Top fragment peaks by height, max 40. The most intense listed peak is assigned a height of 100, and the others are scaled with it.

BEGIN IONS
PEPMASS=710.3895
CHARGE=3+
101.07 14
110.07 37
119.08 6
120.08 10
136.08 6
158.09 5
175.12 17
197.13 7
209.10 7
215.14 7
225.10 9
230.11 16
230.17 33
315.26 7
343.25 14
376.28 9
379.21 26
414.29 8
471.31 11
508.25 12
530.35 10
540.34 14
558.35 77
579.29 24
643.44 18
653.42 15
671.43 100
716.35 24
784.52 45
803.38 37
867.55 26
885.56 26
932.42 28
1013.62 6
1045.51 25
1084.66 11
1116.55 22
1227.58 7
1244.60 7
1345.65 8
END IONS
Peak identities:
175.12: y1
379.21: y3
508.25: y4
579.29: y5
716.35: y6
803.38: y7
932.42: y8
1045.51: y9
1116.55: y10
1244.60: y11
1345.65: y12
343.25: b1
414.29: b2
471.31: b3
558.35: b4
671.43: b5
784.52: b6
885.56: b7
1013.62: b8
1084.66: b9
158.09: y1-17
1227.58: y11-17
540.34: b4-18
653.42: b5-18
867.55: b7-18
315.26: a1
530.35: a4
643.44: a5
197.13: internal-LT-18
209.10: internal-HA
215.14: internal-LT
225.10: internal-SH
230.11: internal-TQ
101.07: Q immonium
110.07: H immonium
120.08: F immonium
230.17: tag ion
Proposed peptide: (tmt)-LAGSLLTQALESHAEGFR
Confidence: high, 99%
Elemental formula: C91[13C]4H154N25[15N]O29 | Error: -0.6 ppm | Cleavages seen: 16 of 17 | Taxon: Homo sapiens | Residues the ladder does not order: G16-F17

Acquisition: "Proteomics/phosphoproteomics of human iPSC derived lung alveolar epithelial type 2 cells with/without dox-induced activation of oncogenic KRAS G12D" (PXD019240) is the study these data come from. Sample source (organism): Homo sapiens. Sample details: strain: iPSC line with NKX2-1 GFP and SFTPC tdTomato reporters; material: iPSC-derived alveolar epithelial type 2 cells; genotype: doxycycline-inducible KRAS G12D in AAVS1; extract: whole proteome; tmt mix: doxycycline vs vehicle. Peptides were produced with trypsin as the protease. The data come from Q Exactive HF-X. Where isotope peaks gave a fragment's charge, it was converted to its singly charged m/z.